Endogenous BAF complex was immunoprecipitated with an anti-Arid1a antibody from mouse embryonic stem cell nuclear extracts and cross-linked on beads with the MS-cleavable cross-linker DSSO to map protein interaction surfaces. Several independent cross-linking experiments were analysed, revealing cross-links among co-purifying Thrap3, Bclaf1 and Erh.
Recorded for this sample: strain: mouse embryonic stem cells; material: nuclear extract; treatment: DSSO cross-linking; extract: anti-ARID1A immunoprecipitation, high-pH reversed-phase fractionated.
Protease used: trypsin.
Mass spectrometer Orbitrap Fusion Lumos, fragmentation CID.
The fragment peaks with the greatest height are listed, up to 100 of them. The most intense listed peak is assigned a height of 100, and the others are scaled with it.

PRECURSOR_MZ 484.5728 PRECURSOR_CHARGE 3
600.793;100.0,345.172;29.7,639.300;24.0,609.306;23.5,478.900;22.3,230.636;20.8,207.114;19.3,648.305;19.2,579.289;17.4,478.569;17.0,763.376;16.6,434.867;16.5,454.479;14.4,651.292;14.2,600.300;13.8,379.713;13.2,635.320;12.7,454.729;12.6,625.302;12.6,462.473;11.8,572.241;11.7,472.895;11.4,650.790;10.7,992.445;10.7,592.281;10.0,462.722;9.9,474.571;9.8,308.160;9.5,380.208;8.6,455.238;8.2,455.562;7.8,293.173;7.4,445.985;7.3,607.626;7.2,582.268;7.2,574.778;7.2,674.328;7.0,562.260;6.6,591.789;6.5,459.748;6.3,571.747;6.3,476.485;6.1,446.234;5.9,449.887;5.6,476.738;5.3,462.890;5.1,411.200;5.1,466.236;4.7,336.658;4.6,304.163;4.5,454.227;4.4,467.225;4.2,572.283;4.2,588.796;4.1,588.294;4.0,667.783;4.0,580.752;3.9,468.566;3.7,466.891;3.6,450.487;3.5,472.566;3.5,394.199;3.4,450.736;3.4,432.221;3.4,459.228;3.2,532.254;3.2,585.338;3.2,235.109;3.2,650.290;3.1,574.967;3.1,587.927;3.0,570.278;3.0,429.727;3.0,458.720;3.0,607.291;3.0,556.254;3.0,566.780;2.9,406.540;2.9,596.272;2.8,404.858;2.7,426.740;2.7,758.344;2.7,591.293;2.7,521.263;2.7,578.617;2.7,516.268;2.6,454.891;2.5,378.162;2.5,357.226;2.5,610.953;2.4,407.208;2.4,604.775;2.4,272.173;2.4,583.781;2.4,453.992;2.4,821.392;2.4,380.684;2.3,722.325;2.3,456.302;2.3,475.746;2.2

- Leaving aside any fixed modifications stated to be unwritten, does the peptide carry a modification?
  Modifications to report: none.

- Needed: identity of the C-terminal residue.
  R = arginine.

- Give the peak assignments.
  304.163: y_2
230.636: y_3++
345.172: y_5++
459.228: y_7++
609.306: y_10++
406.540: y_10+++
455.562: y_11+++
235.109: b_2
763.376: b_7
992.445: b_9
574.778: b_10++
639.300: b_11++
336.658: y_5-NH3++
572.283: y_9-NH3++
600.300: y_10-H2O++
600.793: y_10-NH3++
674.328: y_11-NH3++
207.114: a_2
478.569: prec-H2O+++
478.900: prec-NH3+++

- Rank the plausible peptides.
  SFGSRVENDRER (probable)